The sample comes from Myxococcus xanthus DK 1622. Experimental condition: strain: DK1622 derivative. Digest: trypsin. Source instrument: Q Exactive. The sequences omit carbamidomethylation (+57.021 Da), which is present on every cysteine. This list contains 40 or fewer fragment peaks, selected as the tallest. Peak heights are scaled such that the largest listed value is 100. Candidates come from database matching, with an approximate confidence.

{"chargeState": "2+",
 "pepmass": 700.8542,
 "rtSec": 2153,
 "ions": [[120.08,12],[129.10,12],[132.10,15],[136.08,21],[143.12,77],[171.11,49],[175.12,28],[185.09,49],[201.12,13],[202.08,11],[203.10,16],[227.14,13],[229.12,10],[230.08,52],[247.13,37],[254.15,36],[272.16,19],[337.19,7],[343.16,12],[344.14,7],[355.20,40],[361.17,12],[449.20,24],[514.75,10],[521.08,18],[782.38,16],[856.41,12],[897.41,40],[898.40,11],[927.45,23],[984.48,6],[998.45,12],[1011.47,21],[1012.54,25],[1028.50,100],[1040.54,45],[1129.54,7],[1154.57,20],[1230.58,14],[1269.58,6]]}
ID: GLTTPDRDAINDL 0.99
Mods: none; Mass error: -0.3 ppm; Share of listed intensity explained: 75%; Backbone bonds with an ion: 8 of 12; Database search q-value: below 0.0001; Taxon: Myxococcus xanthus
Fragment annotation: 132.10 (y1) | 143.12 (a2) | 171.11 (b2) | 185.09 (int TT-H2O) | 202.08 (int ND-CO) | 203.10 (int TT) | 229.12 (y2-H2O) | 230.08 (int ND) | 247.13 (y2) | 254.15 (b3-H2O) | 272.16 (b3) | 343.16 (y3-H2O) | 344.14 (y3-NH3) | 355.20 (b4-H2O) | 361.17 (y3) | 514.75 (y9^2) | 856.41 (b8) | 927.45 (b9) | 1011.47 (y9-NH3) | 1012.54 (a10) | 1028.50 (y9) | 1040.54 (b10) | 1129.54 (y10) | 1154.57 (b11) | 1230.58 (y11)